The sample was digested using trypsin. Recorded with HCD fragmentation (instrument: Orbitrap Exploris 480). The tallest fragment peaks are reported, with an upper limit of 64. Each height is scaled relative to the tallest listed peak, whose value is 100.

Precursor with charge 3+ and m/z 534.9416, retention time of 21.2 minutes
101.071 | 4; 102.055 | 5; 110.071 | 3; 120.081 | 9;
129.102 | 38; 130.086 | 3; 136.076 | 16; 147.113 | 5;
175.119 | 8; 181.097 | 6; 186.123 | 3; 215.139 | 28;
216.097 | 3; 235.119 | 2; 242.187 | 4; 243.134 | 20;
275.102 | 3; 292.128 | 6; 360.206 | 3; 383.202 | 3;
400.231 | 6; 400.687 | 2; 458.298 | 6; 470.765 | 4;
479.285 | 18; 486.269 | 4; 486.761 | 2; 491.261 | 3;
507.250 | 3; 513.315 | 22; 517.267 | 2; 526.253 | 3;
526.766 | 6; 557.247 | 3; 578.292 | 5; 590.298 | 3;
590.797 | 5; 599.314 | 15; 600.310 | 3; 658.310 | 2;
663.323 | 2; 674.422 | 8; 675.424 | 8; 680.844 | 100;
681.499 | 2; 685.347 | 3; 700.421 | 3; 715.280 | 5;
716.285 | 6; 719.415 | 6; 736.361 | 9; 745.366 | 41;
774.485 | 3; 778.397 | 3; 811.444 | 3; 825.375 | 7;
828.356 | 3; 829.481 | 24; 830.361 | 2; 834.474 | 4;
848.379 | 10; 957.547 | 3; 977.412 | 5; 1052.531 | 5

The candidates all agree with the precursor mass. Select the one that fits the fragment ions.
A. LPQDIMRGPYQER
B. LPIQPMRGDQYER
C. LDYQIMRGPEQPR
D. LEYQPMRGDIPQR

D.

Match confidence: firm
Matched peaks:
immonium Q	101.07
immonium E	102.06
immonium Y	136.08
y1	175.12
a2	215.14
b2	243.13
int(YQ)	292.13
y3-NH3	383.20
y3	400.23
y8 2+	486.76
y4	513.32
y9-NH3 2+	526.77
y10-NH3 2+	590.80
y10 2+	599.31
y11 2+	680.84
y12-H2O 2+	736.36
y12 2+	745.37
y9-NH3	1052.53